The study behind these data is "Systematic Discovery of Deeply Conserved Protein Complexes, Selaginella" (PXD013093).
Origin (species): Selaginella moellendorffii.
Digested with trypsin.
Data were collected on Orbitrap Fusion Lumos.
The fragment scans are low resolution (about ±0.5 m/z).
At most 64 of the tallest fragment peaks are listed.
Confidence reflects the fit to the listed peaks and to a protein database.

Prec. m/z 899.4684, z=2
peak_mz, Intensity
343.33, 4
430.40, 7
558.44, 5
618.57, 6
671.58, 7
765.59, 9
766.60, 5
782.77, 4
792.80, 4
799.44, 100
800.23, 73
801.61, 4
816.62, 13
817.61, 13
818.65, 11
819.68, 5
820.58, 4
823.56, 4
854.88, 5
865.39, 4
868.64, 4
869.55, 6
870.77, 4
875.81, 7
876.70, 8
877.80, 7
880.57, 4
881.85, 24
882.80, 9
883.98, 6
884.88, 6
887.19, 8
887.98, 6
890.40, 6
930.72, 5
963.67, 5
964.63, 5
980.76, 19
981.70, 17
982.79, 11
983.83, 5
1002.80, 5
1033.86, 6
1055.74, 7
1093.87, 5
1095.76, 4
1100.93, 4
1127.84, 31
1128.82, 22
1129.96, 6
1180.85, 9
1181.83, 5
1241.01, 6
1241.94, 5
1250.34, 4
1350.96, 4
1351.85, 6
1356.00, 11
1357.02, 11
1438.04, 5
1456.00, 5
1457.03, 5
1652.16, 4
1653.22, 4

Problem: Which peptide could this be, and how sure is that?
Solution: SEIIDIFSQFSTSPVK
Probability: 0.99

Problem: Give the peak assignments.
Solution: 343.33: y3, 430.40: y4, 558.44: b5, 618.57: y6, 671.58: b6, 765.59: y7, 766.60: y7 M+1, 801.61: b7-NH3, 818.65: b7, 819.68: b7 M+1, 875.81: y8-H2O, 876.70: y8-NH3, 963.67: y9-NH3, 980.76: y9, 1033.86: b9, 1127.84: y10, 1128.82: y10 M+1, 1180.85: b10, 1181.83: b10 M+1, 1241.01: y11, 1241.94: y11 M+1, 1350.96: b12-H2O, 1351.85: b12-NH3, 1356.00: y12, 1357.02: y12 M+1, 1438.04: b13-H2O, 1456.00: b13, 1457.03: b13 M+1, 1652.16: b15, 1653.22: b15 M+1

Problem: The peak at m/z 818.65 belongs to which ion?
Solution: The peak at m/z 818.65 is b7: the first 7 residues (SEIIDIF), charge 1+.